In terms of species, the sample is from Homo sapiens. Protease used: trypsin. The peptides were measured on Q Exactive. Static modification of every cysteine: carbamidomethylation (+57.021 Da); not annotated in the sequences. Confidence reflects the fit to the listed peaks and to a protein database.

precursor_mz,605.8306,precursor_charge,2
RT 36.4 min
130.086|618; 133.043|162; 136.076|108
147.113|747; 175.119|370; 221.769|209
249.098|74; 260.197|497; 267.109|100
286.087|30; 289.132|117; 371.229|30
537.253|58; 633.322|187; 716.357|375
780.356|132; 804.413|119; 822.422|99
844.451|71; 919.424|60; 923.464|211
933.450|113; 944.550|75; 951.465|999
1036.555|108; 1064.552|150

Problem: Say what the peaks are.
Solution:
147.113: y1
260.197: y2
944.550: y8
267.109: b2
537.253: b4
822.422: b7
951.465: b8
1064.552: b9
130.086: y1-NH3
371.229: y3-H2O
249.098: b2-H2O
804.413: b7-H2O
933.450: b8-H2O
923.464: a8
1036.555: a9

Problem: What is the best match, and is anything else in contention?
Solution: EHNRLATELK
Match confidence: confident
Other candidates: none in contention